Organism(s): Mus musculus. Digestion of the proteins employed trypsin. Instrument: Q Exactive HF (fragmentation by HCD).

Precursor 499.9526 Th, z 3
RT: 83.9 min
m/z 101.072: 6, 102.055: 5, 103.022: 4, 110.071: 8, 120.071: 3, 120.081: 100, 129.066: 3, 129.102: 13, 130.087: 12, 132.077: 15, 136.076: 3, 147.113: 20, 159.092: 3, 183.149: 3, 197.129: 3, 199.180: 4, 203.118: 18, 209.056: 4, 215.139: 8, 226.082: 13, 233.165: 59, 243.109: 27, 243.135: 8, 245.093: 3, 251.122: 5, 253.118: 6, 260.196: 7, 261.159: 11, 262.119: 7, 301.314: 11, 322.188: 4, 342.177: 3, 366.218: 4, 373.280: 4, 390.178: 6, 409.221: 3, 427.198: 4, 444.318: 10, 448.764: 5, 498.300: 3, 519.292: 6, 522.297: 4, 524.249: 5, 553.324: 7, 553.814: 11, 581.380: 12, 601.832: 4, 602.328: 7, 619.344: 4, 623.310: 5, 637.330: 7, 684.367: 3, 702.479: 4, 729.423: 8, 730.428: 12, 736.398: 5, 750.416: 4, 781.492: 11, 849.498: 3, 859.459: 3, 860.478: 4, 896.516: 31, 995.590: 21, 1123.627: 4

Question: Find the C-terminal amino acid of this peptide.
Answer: It is lysine (K).

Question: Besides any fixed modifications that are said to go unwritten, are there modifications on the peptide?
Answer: Negative.

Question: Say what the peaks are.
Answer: 101.072 = Imm-Q, 110.071 = Imm-H, 120.081 = Imm-F, 129.102 = y1-H2O, 130.087 = y1-NH3, 147.113 = y1, 233.165 = a2, 243.109 = internal NQ, 260.196 = y2, 261.159 = b2, 262.119 = internal FN, 322.188 = internal IHA, 342.177 = internal NQV, 373.280 = y3, 390.178 = internal FNQ, 409.221 = internal SIHA, 444.318 = y4, 448.764 = y8(2+), 498.300 = y9(2+), 553.324 = y10-H2O(2+), 553.814 = y10-NH3(2+), 581.380 = y5, 602.328 = b5, 619.344 = y11(2+), 684.367 = y12-NH3(2+), 781.492 = y7, 896.516 = y8, 995.590 = y9

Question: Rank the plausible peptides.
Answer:
#1 LFNQVDSIHALLK: 0.99

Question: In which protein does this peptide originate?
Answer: Phosphatidylinositol 3,4,5-trisphosphate-dependent Rac exchanger 1 protein (Prex1, Q69ZK0), residues 1216 to 1228.

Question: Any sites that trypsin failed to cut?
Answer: No site was missed.

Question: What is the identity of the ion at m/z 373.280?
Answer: The annotation at m/z 373.280 is y3, which stands for the last 3 residues (LLK), charge 1+.